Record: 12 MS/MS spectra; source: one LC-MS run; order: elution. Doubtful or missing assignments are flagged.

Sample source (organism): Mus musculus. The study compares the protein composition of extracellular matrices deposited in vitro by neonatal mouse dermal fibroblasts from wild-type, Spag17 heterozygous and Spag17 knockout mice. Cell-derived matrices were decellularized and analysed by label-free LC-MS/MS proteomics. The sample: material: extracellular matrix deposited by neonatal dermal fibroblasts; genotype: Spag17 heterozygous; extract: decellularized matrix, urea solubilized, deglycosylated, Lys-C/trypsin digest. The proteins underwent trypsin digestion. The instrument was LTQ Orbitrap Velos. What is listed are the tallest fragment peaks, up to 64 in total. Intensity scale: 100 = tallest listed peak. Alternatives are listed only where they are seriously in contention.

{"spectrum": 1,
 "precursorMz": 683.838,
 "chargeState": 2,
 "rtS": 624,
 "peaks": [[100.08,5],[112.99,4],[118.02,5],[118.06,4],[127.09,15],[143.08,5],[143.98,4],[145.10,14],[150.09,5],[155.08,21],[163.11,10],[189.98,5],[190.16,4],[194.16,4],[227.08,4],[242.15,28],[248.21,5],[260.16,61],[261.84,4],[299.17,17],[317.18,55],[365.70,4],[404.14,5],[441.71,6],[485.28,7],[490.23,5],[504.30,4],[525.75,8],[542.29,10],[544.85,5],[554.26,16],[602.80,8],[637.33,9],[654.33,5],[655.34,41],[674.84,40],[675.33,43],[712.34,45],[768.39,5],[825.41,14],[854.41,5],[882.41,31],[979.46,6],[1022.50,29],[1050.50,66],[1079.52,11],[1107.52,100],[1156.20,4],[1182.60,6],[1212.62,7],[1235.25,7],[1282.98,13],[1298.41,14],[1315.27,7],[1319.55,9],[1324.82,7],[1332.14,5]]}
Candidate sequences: no confident match
Neutral mass: 1365.661 Da

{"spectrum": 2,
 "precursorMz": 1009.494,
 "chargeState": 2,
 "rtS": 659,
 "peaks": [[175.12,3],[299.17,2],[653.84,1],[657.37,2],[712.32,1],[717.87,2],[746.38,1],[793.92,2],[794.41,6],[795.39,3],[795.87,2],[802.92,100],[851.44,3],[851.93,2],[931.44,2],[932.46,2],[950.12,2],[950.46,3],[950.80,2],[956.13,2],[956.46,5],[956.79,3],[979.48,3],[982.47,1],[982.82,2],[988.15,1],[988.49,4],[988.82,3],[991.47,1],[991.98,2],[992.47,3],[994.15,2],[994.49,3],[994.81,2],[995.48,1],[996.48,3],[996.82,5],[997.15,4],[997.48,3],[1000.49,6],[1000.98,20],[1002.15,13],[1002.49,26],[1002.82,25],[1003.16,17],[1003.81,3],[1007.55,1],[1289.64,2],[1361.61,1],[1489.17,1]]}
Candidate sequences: {"GPSGDP(ox)GKP(ox)GERGHP(ox)GLAGAR": "toss-up"}
Neutral mass: 2016.973 Da
Fragment assignments: 175.12 = y1 +R, 657.37 = y7, 851.44 = y9 +GH, 1007.55 = y10 +R, 653.84 = y13^2+ +P(ox)GE, 717.87 = y14^2+ +K, 746.38 = y15^2+ +G, 802.92 = y16^2+ +P(ox), 932.46 = y19^2+ +SGD, 712.32 = b8, 1361.61 = b14, 1289.64 = y13-17, 793.92 = y16-18^2+, 794.41 = y16-17^2+, 851.93 = y17-17^2+, 1000.49 = precursor-18^2+, 1000.98 = precursor-17^2+, 299.17 = int. P(ox)GK

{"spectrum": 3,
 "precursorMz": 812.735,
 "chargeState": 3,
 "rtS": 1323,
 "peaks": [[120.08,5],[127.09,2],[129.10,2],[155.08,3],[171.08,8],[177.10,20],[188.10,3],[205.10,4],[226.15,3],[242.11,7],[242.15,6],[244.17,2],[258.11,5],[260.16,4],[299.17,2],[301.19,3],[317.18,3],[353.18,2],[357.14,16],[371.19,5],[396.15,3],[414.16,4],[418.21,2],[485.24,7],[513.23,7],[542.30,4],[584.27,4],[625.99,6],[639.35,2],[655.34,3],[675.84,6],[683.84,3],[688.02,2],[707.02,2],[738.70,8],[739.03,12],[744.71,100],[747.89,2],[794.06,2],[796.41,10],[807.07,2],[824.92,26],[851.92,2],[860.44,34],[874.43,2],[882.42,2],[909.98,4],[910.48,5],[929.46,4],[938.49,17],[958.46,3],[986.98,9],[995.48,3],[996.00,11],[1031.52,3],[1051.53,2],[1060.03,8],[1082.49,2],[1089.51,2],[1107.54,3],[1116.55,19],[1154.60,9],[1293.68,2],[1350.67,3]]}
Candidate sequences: {"GFP(ox)GADGVAGPKGPSGERGAP(ox)GPAGP(ox)K": "long shot", "GFP(ox)GADGVAGP(ox)KGPSGERGAPGPAGP(ox)K": "long shot", "GFP(ox)GADGVAGPKGP(ox)SGERGAPGPAGP(ox)K": "long shot", "GFP(ox)GADGVAGP(ox)KGPSGERGAP(ox)GPAGPK": "long shot"}
Neutral mass: 2435.183 Da
Fragment assignments for the leading candidate: 260.16 = y2 +P(ox)K, 317.18 = y3 +G, 542.30 = y6 +GPA, 655.34 = y7 +P(ox), 683.84 = y15^2+, 747.89 = y16^2+ +K, 796.41 = y17^2+ +P, 824.92 = y18^2+ +G, 860.44 = y19^2+ +A, 909.98 = y20^2+ +V, 938.49 = y21^2+ +G, 996.00 = y22^2+ +D, 1031.52 = y23^2+ +A, 1060.03 = y24^2+ +G, 707.02 = y24^3+, 1116.55 = y25^2+ +P(ox), 744.71 = y25^3+, 205.10 = b2 +GF, 129.10 = y1-18, 242.15 = y2-18, 299.17 = y3-18, 371.19 = y4-17, 1051.53 = y11-17, 1107.54 = y12-18, 851.92 = y19-17^2+, 882.42 = b20-18^2+, 177.10 = a2, 807.07 = precursor-17^3+, 127.09 = int. GP-28, 155.08 = int. GP, 171.08 = int. P(ox)G, 226.15 = int. PK, 242.11 = int. P(ox)GA, 357.14 = int. P(ox)GAD, 414.16 = int. P(ox)GADG, 513.23 = int. P(ox)GADGV, 120.08 = F immonium, 910.48 = y20^2+ M+1

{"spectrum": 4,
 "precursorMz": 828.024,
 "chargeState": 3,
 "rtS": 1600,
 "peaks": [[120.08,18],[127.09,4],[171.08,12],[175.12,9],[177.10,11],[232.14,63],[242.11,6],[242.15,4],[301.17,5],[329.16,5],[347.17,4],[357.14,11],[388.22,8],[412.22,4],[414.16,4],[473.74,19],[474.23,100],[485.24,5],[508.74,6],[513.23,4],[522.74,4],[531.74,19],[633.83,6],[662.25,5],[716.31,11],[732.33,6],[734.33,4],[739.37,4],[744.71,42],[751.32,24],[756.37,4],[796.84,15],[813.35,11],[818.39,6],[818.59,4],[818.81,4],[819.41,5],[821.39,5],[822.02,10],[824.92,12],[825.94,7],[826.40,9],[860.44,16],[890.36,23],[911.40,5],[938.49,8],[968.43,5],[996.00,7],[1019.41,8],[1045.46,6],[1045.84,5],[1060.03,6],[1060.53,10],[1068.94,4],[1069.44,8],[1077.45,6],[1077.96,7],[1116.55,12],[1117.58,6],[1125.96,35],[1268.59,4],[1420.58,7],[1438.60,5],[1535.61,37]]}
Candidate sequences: {"TEC(cam)RDIDEC(cam)LQN(deam)GRIC(cam)NN(deam)GR": "near certain"}
Theoretical neutral mass: 2481.0431 Da; Matched intensity: 52%; Neutral mass: 2481.050 Da
Fragment assignments: 175.12 = y1 +R, 232.14 = y2 +G, 347.17 = y3 +N(deam), 734.33 = y6 +IC(cam)N, 474.23 = y8^2+ +GR, 531.74 = y9^2+ +N(deam), 732.33 = y12^2+ +C(cam)LQ, 796.84 = y13^2+ +E, 968.43 = y16^2+ +DID, 751.32 = y18^3+ +C(cam)R, 662.25 = b5, 890.36 = b7 +ID, 1019.41 = b8 +E, 1420.58 = b11 +C(cam)LQ, 1535.61 = b12 +N(deam), 1125.96 = b18^2+, 329.16 = y3-18, 1045.46 = y9-17, 822.02 = precursor-18^3+, 242.15 = int. LQ

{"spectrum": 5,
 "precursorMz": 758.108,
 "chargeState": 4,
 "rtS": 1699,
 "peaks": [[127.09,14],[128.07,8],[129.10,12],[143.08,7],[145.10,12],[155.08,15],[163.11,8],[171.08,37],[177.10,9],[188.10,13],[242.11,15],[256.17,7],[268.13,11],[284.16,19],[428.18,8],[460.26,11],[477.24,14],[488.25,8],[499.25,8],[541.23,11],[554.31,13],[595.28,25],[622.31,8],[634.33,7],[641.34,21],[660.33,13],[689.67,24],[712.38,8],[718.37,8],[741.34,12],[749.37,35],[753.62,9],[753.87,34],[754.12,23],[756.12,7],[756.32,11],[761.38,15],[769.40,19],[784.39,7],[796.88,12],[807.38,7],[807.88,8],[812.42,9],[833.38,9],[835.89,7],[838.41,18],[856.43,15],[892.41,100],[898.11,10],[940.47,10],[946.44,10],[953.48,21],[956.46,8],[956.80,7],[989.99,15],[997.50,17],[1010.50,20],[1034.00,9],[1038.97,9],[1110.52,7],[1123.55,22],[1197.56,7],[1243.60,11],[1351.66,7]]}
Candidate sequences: {"GHRGFSGLQGPP(ox)GSPGSP(ox)GEQGPSGASGPAGPR": "long shot", "GHRGFSGLQGPP(ox)GSP(ox)GSPGEQGPSGASGPAGPR": "long shot"}
Neutral mass: 3028.403 Da
Fragment assignments for the leading candidate: 554.31 = y6, 641.34 = y7 +S, 712.38 = y8 +A, 769.40 = y9 +G, 856.43 = y10 +S, 953.48 = y11 +P, 477.24 = y11^2+, 1010.50 = y12 +G, 812.42 = b8, 940.47 = b9 +Q, 997.50 = b10 +G, 499.25 = b10^2+, 1351.66 = b14, 796.88 = b17^2+ +PGS, 946.44 = b20^2+ +P(ox)GE, 1038.97 = b22^2+ +QG, 838.41 = y10-18, 242.11 = int. GSP, 268.13 = int. GPP(ox), 428.18 = int. P(ox)GEQ, 541.23 = int. PGSP(ox)GE

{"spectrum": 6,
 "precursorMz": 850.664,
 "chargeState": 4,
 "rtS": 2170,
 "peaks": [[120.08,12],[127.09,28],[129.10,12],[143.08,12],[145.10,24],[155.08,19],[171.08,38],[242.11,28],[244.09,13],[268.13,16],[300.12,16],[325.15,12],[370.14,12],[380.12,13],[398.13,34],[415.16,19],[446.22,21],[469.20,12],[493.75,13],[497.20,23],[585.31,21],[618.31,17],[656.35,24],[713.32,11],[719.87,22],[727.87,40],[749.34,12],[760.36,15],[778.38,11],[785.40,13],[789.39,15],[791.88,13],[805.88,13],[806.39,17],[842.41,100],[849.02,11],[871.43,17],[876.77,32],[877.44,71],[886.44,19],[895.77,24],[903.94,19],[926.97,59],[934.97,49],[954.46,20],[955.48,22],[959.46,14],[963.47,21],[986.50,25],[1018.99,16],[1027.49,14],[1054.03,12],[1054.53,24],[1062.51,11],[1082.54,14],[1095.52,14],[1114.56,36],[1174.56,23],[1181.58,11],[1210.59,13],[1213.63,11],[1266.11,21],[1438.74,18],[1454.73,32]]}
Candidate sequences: none found
Neutral mass: 3398.627 Da

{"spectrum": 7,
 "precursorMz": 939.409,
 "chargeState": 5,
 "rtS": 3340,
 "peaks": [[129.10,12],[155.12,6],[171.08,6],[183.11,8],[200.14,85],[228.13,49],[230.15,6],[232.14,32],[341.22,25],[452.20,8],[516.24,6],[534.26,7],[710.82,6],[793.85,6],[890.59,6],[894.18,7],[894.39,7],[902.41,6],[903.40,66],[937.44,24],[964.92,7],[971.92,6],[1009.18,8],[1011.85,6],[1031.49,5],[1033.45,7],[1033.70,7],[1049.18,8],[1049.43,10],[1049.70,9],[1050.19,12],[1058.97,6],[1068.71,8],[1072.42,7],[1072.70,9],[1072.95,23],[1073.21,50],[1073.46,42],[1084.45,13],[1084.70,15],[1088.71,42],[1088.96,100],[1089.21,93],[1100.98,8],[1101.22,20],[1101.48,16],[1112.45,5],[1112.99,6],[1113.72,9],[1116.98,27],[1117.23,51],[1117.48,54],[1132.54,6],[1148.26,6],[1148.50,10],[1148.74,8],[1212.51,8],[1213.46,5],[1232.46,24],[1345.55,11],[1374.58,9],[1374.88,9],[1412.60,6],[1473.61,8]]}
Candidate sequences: {"NLIGTYMC(cam)IC(cam)GP(ox)GYQRRPDGEGC(cam)IDEN(deam)EC(cam)QTKPGIC(cam)EN(deam)GR": "long shot", "NLIGTYM(ox)C(cam)IC(cam)GPGYQRRPDGEGC(cam)IDENEC(cam)QTKPGIC(cam)EN(deam)GR with an M+1 precursor": "long shot"}
Neutral mass: 4692.009 Da
Fragment assignments for the leading candidate: 232.14 = y2 +GR, 903.40 = y8, 452.20 = y8^2+, 1031.49 = y9 +K, 1132.54 = y10 +T, 710.82 = y12^2+ +C(cam)Q, 228.13 = b2 +NL, 341.22 = b3 +I, 200.14 = a2

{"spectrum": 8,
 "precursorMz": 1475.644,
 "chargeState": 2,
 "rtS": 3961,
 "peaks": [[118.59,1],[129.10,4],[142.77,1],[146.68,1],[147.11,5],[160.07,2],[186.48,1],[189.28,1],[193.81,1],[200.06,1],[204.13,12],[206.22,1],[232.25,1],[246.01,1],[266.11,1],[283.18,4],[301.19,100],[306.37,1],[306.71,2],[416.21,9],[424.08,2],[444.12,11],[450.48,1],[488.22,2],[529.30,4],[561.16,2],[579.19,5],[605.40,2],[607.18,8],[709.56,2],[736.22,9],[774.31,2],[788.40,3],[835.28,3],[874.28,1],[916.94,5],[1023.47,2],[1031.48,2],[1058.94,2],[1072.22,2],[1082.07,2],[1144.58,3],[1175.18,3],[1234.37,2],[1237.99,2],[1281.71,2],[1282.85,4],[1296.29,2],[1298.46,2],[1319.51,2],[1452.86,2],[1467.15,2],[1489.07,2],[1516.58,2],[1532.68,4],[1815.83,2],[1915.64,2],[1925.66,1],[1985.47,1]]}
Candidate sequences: {"C(cam)N(-nh3)EGYEVAPDGRTC(cam)VDINEC(cam)VLDPGK": "likely"}
Neutral mass: 2949.273 Da
Fragment assignments: 147.11 = y1 +K, 204.13 = y2 +G, 301.19 = y3 +P, 416.21 = y4 +D, 529.30 = y5 +L, 788.40 = y7 +C(cam)V, 1031.48 = y9 +NE, 1144.58 = y10 +I, 916.94 = y16^2+, 444.12 = b4, 607.18 = b5 +Y, 736.22 = b6 +E, 835.28 = b7 +V, 129.10 = y1-18, 283.18 = y3-18, 1815.83 = y16-17, 579.19 = a5, 488.22 = int. C(cam)VDI

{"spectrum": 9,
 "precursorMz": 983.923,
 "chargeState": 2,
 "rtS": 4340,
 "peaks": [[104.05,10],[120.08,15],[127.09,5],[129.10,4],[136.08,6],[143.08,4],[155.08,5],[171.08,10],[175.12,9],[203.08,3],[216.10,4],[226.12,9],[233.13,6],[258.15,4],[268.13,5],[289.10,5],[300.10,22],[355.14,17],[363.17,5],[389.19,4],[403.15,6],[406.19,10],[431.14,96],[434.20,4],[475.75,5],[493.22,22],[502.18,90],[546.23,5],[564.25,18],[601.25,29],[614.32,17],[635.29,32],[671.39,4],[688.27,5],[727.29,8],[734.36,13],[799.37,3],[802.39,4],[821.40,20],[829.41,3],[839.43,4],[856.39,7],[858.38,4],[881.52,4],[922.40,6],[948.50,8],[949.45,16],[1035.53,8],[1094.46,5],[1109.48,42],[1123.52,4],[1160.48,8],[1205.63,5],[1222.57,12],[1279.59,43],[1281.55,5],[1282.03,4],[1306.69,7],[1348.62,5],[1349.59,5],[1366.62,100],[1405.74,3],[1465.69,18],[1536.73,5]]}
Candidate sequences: {"C(pyrocam)GVMAVSGLC(cam)QSVAASC(cam)AR": "toss-up"}
Neutral mass: 1965.831 Da
Fragment assignments: 175.12 = y1 +R, 406.19 = y3 +C(cam)A, 493.22 = y4 +S, 564.25 = y5 +A, 635.29 = y6 +A, 734.36 = y7 +V, 821.40 = y8 +S, 949.45 = y9 +Q, 1109.48 = y10 +C(cam), 1222.57 = y11 +L, 1279.59 = y12 +G, 1366.62 = y13 +S, 1465.69 = y14 +V, 1536.73 = y15 +A, 300.10 = b3 +C(pyrocam)GV, 431.14 = b4 +M, 502.18 = b5 +A, 601.25 = b6 +V, 688.27 = b7 +S, 858.38 = b9 +GL, 1349.59 = y13-17, 727.29 = b8-18, 403.15 = a4, 143.08 = int. AA, 203.08 = int. MA, 216.10 = int. QS, 258.15 = int. AVS, 289.10 = int. C(cam)Q, 389.19 = int. MAVS, 104.05 = M immonium

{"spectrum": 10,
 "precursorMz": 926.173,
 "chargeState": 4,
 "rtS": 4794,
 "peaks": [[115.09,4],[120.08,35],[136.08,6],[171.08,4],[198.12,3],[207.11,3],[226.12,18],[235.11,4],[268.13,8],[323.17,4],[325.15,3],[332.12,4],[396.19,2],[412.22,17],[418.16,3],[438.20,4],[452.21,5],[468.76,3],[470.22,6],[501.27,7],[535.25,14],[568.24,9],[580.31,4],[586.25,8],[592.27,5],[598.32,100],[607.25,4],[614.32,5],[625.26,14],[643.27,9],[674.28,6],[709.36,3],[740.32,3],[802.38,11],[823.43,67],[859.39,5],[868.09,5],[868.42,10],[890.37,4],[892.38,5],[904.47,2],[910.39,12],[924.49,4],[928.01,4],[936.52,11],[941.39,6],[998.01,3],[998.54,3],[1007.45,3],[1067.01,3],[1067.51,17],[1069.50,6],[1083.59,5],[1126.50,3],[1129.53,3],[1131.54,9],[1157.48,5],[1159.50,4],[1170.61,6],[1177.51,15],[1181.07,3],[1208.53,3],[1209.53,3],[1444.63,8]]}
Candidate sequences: {"TGDSGPAGPP(ox)GPP(ox)GPP(ox)GPP(ox)GPPSGGYDFSFLPQPPQEK": "long shot"}
Neutral mass: 3700.663 Da
Fragment assignments: 501.27 = y4, 598.32 = y5 +P, 823.43 = y7 +PQ, 412.22 = y7^2+, 936.52 = y8 +L, 468.76 = y8^2+, 1083.59 = y9 +F, 1170.61 = y10 +S, 1129.53 = y21^2+, 418.16 = b5, 586.25 = b7 +PA, 643.27 = b8 +G, 740.32 = b9 +P, 910.39 = b11 +P(ox)G, 1007.45 = b12 +P, 1177.51 = b14 +P(ox)G, 1444.63 = b17 +PP(ox)G, 580.31 = y5-18, 709.36 = y6-17, 568.24 = b7-18, 625.26 = b8-18, 892.38 = b11-18, 1159.50 = b14-18, 171.08 = int. P(ox)G, 198.12 = int. PQ-28, 207.11 = int. FS-28, 226.12 = int. PQ, 235.11 = int. FS, 268.13 = int. GPP(ox), 323.17 = int. PQP, 325.15 = int. GPP(ox)G, 396.19 = int. PPSGG, 438.20 = int. P(ox)GPP(ox)G, 452.21 = int. PPQE, 535.25 = int. PP(ox)GPP(ox)G, 120.08 = F immonium, 136.08 = Y immonium

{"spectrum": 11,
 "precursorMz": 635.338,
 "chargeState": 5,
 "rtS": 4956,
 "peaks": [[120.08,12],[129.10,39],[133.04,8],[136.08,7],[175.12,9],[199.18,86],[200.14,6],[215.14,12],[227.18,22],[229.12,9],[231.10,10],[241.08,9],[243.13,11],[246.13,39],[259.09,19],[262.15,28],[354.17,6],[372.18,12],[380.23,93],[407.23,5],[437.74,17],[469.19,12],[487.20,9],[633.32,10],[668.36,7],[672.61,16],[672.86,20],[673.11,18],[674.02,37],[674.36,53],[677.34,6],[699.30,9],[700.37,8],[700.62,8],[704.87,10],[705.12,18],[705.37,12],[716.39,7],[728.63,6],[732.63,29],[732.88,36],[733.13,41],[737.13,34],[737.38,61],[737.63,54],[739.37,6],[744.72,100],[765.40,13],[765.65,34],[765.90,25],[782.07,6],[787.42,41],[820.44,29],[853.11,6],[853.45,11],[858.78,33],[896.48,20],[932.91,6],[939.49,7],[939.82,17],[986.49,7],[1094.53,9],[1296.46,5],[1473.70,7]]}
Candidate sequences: {"IIEELDVKPDGTRVAIAQFSDDVRLESR with an M+1 precursor": "likely"}
Neutral mass: 3171.654 Da (M+1 peak)
Fragment assignments: 175.12 = y1 +R, 262.15 = y2 +S, 380.23 = y6^2+, 437.74 = y7^2+ +D, 853.45 = y15^2+, 674.02 = y18^3+ +GTR, 744.72 = y20^3+ +PD, 787.42 = y21^3+ +K, 820.44 = y22^3+ +V, 858.78 = y23^3+ +D, 896.48 = y24^3+ +L, 939.49 = y25^3+ +E, 227.18 = b2 +II, 199.18 = a2, 354.17 = int. IEE-18, 372.18 = int. IEE, 487.20 = int. EELD, 120.08 = F immonium, 674.36 = y18^3+ M+1, 939.82 = y25^3+ M+1

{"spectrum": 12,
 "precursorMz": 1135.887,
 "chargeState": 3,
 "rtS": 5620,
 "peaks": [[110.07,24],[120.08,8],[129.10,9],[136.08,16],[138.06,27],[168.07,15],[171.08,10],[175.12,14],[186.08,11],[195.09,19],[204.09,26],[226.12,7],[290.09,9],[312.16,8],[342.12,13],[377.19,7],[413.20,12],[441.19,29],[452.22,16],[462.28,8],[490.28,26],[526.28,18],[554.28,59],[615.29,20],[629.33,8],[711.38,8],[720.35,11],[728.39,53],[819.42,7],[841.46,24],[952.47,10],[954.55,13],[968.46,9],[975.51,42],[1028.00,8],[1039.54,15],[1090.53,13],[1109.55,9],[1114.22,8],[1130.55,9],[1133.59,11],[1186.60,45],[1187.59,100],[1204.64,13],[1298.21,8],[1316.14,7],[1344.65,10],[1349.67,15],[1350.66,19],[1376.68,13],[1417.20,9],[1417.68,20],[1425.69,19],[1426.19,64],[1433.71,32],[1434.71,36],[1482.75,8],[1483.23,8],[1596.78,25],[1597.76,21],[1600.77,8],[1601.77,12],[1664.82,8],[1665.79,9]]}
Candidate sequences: {"HGM(ox)VIPSMYNNLGLFINHYPN(deam)GVVTVNC(cam)AR with an M+1 precursor": "very likely"}
Theoretical neutral mass: 3403.6264 Da; Matched intensity: 54%; Neutral mass: 3404.639 Da (M+1 peak)
Fragment assignments: 175.12 = y1 +R, 720.35 = y6, 819.42 = y7 +V, 975.51 = y9 +GV, 1090.53 = y10 +N(deam), 1187.59 = y11 +P, 1350.66 = y12 +Y, 1601.77 = y14 +NH, 1426.19 = y25^2+, 1482.75 = y26^2+ +I, 195.09 = b2 +HG, 342.12 = b3 +M(ox), 441.19 = b4 +V, 554.28 = b5 +I, 1028.00 = b18^2+, 1109.55 = b19^2+ +Y, 1417.20 = y25-18^2+, 1417.68 = y25-17^2+, 1596.78 = y28-18^2+, 377.19 = b4-64, 490.28 = b5-64, 1434.71 = b26-17^2+, 413.20 = a4, 526.28 = a5, 1114.22 = precursor-64^3+, 110.07 = H immonium, 120.08 = F immonium, 136.08 = Y immonium